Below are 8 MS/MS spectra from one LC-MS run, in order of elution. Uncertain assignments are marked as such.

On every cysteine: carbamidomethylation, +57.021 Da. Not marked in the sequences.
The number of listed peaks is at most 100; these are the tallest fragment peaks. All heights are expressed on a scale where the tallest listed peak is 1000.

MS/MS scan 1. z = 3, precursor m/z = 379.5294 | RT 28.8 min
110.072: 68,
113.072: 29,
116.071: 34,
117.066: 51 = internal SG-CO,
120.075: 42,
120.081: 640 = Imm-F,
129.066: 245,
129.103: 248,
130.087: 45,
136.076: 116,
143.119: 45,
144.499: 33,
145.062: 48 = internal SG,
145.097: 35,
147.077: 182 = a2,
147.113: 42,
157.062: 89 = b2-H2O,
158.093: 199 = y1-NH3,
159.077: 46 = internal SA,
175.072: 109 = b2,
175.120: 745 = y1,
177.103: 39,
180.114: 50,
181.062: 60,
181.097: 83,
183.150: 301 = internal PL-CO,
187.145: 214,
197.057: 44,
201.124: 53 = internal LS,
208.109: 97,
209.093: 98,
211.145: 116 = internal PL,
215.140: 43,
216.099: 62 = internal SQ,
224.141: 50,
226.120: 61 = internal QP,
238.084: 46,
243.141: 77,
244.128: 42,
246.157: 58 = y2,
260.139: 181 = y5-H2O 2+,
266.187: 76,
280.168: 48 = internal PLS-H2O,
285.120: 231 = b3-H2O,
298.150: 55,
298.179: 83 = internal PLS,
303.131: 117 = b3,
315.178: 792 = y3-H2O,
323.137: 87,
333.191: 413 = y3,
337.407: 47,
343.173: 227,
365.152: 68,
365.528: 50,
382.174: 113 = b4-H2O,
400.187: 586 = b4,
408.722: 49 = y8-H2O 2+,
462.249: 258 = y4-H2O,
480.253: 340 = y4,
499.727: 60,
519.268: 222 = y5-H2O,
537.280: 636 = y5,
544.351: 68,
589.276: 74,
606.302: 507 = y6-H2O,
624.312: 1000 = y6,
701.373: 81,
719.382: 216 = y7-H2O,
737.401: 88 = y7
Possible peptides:
1. SSQPLSGFSAR | confident, 99%
Share of listed intensity explained: 75%
Taxon: Homo sapiens

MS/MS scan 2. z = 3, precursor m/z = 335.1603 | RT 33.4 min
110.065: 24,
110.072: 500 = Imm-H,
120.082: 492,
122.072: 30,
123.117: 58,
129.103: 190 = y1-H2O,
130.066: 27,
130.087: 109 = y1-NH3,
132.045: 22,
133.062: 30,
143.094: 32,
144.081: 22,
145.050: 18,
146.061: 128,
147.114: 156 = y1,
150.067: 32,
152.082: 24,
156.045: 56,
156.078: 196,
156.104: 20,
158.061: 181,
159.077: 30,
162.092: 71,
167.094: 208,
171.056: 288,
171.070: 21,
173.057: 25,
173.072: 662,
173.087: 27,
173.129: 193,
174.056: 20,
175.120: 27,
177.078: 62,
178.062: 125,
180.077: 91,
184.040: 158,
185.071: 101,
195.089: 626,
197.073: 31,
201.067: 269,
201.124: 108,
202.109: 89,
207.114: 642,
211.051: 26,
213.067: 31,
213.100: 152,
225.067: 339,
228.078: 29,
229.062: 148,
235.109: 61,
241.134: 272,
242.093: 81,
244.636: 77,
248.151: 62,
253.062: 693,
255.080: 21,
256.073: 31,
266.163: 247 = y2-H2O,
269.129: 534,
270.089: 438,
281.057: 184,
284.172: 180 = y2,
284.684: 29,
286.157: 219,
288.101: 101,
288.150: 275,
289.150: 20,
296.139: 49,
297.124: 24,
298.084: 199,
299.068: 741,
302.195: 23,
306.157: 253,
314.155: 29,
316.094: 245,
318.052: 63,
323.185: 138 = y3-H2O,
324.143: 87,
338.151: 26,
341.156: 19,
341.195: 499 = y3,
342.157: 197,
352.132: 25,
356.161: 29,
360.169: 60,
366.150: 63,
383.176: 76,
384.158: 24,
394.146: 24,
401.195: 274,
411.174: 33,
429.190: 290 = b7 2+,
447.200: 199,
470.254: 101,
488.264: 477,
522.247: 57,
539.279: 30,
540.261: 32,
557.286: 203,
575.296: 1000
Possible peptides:
1. EWISM[+15.9949]GHK | possible, 60%

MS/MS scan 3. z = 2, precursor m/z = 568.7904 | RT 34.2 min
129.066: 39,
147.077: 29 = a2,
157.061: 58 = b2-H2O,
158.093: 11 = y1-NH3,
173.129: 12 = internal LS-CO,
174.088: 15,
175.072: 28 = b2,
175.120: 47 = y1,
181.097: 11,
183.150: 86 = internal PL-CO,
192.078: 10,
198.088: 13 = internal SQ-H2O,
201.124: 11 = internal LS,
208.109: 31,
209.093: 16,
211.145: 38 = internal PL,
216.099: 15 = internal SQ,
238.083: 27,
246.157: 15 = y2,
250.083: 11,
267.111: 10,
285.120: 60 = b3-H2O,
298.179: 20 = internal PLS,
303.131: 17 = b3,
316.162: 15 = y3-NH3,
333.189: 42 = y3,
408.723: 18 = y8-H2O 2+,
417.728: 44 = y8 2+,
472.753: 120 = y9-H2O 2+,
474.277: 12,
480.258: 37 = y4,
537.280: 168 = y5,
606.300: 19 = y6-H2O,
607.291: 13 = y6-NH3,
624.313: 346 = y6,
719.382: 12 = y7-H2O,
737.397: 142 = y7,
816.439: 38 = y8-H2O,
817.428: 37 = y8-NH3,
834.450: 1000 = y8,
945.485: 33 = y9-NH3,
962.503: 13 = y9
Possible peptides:
1. SSQPLSGFSAR | confident, 99%
Share of listed intensity explained: 93%
Taxon: Homo sapiens

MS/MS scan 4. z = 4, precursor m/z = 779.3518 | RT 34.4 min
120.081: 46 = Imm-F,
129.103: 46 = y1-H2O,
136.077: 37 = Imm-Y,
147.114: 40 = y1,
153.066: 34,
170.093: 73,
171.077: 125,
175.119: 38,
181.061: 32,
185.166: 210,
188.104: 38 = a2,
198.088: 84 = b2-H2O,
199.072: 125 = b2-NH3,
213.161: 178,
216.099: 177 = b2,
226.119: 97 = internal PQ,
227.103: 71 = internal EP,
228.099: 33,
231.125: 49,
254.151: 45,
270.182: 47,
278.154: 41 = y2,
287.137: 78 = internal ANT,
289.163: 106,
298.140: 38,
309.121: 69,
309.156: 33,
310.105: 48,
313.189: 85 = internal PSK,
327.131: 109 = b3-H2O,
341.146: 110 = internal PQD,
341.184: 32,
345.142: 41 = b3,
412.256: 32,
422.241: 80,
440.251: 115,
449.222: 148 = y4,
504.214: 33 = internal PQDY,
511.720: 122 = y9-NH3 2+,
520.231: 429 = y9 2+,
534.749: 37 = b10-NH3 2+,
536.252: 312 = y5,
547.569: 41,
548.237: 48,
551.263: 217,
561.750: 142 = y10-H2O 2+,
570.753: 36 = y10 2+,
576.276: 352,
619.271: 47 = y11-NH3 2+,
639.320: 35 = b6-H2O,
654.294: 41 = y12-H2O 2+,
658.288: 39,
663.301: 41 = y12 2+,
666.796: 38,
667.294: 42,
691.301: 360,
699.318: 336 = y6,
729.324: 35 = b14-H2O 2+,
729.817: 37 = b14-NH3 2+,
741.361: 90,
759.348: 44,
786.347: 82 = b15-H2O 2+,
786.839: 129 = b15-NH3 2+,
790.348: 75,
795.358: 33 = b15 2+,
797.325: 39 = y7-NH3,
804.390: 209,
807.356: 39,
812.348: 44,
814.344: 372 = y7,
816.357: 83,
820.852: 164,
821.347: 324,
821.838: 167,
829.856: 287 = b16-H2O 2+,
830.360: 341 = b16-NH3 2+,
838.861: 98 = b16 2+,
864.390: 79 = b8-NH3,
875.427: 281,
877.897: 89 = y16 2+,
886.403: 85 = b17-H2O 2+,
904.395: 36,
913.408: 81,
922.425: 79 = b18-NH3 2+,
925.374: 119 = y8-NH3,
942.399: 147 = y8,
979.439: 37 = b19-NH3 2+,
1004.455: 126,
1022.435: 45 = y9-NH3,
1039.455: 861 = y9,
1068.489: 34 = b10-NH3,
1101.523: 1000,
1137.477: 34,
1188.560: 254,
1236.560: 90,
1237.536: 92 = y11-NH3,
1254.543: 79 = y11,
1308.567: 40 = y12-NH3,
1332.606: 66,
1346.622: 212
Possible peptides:
1. QSEPSKHSGFSTSDNSIANTPQDYSGNMK | confident, 99%
Share of listed intensity explained: 51%
Taxon: Homo sapiens

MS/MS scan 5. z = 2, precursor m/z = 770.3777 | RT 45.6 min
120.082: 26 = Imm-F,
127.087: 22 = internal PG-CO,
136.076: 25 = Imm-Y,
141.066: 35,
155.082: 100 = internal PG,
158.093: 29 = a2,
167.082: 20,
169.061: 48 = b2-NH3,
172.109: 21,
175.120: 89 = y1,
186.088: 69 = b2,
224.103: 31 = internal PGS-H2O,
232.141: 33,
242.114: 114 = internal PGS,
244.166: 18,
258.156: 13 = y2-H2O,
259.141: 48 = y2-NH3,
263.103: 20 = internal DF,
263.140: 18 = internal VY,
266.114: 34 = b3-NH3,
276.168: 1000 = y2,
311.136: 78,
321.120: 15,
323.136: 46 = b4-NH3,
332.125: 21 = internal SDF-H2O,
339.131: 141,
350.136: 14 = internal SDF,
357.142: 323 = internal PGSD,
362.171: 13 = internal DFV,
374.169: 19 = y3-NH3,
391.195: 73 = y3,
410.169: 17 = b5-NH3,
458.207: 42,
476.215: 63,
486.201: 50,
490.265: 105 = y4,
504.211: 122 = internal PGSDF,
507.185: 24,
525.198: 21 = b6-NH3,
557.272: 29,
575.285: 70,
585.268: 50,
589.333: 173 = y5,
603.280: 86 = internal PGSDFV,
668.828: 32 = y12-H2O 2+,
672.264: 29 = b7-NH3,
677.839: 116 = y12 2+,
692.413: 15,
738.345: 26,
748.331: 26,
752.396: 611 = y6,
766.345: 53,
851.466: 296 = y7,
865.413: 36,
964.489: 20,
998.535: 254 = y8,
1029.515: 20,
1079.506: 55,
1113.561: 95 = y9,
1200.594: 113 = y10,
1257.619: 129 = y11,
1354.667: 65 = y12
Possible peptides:
1. ANPGSDFVYVVDTR | confident, 98%
Share of listed intensity explained: 83%
Taxon: Homo sapiens

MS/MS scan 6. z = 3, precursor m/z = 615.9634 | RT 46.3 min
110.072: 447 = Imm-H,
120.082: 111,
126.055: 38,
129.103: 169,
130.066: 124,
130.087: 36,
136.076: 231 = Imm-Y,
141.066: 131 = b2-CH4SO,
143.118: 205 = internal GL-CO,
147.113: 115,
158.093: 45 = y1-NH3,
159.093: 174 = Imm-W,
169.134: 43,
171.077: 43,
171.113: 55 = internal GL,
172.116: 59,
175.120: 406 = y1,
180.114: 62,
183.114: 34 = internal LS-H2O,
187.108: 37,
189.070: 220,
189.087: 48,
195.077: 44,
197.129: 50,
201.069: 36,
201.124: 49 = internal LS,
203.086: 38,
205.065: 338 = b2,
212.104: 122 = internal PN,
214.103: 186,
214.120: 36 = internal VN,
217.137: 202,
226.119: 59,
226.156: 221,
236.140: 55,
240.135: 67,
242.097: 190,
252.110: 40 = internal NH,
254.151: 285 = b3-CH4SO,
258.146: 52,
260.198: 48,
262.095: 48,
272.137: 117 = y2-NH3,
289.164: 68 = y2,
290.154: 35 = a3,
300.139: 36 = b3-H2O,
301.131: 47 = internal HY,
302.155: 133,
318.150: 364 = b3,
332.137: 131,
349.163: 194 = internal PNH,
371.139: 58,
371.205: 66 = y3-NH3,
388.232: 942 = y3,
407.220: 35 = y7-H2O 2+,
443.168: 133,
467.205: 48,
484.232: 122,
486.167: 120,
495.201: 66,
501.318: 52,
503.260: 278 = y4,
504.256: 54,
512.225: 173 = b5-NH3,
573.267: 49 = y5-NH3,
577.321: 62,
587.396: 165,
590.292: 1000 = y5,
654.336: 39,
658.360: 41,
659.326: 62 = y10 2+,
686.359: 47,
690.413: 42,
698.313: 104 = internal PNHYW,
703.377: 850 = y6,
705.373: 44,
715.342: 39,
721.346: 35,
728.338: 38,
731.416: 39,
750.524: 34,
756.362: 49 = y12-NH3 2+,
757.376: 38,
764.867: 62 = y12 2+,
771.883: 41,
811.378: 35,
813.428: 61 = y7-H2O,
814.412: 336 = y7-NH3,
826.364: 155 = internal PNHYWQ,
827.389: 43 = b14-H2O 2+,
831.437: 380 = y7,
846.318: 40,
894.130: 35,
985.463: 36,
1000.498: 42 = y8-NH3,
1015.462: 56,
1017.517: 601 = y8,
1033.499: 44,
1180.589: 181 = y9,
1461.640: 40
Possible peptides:
1. M[+15.9949]GLPNHYWQLSDVNR | confident, 99%
Share of listed intensity explained: 67%
Taxon: Homo sapiens

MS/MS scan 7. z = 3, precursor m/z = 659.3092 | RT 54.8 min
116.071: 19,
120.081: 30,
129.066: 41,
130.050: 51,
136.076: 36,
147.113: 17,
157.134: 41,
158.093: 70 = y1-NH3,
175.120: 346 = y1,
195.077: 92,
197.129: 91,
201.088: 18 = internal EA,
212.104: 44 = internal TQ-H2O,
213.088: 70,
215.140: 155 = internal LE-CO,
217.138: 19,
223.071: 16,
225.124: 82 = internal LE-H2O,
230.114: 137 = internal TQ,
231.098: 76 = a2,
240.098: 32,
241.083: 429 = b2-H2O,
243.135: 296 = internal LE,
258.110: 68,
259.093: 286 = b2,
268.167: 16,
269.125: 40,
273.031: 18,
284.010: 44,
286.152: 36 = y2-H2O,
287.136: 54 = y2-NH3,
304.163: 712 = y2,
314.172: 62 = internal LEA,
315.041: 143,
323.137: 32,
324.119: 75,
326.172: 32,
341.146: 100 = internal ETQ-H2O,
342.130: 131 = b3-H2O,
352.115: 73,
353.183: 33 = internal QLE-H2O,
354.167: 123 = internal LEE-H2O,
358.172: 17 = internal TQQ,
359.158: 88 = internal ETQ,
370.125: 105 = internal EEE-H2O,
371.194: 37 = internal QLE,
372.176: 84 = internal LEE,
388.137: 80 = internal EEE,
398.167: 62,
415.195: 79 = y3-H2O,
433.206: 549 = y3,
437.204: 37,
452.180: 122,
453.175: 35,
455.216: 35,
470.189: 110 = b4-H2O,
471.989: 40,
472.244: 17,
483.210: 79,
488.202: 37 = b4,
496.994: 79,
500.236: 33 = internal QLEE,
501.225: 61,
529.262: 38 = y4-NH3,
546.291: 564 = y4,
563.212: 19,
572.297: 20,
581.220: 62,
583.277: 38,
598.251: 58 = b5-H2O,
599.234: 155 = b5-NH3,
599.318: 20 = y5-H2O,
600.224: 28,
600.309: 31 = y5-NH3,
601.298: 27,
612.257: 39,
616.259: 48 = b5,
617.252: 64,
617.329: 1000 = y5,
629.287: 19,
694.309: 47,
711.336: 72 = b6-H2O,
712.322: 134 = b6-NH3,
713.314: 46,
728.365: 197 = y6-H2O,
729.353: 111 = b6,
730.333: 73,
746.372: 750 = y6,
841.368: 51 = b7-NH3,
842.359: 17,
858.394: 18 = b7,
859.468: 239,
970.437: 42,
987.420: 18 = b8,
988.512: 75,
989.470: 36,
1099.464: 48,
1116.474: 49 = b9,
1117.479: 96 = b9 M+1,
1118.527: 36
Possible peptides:
1. EETQQLEEELEALEER at M+1 | probable, 90%
Share of listed intensity explained: 75%
Taxon: Homo sapiens

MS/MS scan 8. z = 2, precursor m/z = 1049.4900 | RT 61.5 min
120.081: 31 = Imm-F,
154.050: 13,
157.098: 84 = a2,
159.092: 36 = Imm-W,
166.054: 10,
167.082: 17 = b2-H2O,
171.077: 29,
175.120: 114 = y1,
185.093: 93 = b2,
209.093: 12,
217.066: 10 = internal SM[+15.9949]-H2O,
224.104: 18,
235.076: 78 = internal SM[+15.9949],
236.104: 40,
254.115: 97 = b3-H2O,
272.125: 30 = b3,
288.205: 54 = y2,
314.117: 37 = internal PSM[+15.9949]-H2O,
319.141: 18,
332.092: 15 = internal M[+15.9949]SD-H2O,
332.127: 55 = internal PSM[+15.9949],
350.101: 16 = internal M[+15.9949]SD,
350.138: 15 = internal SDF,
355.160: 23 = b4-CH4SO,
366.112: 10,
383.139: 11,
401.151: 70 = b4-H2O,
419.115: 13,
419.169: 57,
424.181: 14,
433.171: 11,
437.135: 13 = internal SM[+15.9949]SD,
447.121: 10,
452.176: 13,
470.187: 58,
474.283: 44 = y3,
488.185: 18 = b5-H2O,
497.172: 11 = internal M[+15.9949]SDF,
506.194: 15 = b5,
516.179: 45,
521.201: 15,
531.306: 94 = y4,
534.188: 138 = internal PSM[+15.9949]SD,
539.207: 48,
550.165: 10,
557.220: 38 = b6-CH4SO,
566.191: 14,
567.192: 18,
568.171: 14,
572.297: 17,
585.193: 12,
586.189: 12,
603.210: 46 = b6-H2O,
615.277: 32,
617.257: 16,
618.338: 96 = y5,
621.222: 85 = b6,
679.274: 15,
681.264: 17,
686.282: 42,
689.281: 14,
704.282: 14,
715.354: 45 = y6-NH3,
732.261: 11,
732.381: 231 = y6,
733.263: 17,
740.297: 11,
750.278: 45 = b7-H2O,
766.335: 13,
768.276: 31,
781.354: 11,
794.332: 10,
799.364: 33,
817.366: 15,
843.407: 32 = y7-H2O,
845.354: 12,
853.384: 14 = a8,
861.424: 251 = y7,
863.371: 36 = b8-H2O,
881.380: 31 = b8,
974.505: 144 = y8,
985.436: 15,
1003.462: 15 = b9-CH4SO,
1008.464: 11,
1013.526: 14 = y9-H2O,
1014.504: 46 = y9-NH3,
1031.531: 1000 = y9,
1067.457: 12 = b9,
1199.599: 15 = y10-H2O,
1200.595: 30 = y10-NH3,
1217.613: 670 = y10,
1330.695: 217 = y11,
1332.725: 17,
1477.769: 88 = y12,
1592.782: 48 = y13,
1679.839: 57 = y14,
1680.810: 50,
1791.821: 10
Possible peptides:
1. SPSM[+15.9949]SDFLWGLENSGWLR | confident, 99%
Share of listed intensity explained: 82%
Taxon: Homo sapiens

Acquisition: The sample was obtained from Homo sapiens. Proteins were proteolysed with trypsin. Fragmentation technique: HCD.